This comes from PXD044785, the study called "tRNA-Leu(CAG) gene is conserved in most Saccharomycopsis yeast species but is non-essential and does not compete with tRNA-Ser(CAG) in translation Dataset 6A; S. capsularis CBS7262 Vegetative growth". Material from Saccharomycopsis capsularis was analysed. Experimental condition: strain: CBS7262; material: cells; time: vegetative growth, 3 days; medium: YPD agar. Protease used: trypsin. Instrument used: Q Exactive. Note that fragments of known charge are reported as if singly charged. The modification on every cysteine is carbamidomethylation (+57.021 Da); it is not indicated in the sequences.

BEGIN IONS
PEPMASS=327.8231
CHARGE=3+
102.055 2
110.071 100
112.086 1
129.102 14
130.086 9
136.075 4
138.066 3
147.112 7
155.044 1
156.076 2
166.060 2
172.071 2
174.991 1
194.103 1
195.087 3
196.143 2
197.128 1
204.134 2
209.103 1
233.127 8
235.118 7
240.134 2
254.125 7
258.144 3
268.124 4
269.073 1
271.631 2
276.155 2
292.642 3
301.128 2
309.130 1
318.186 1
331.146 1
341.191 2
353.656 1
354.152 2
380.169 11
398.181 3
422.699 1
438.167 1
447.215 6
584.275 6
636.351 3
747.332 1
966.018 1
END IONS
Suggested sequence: HPYHGNEK
Confidence in the match: very strong, 99%
Elemental formula: C43H60N14O13 | Monoisotopic mass: 980.4464 Da | Mass error: +1.1 ppm | From protein: NADH-ubiquinone oxidoreductase 21 kDa subunit (DASC09_005680, A0AAV5QEH4) | Residues whose order the peaks leave open: G5-N6
Peak assignments: [(110.071, "immonium H"), (129.102, "y(1)-H2O"), (380.169, "b(3)-H2O"), (130.086, "y(1)-NH3"), (235.118, "b(2)"), (147.112, "y(1)"), (447.215, "y(4)"), (584.275, "y(5)"), (268.124, "b(4)++"), (136.075, "immonium Y"), (292.642, "y(5)++"), (258.144, "y(2)-H2O"), (398.181, "b(3)"), (195.087, "internal HG"), (301.128, "internal YH"), (172.071, "internal GN"), (102.055, "immonium E"), (276.155, "y(2)"), (422.699, "y(7)++"), (353.656, "b(6)++"), (309.130, "internal HGN"), (747.332, "y(6)")]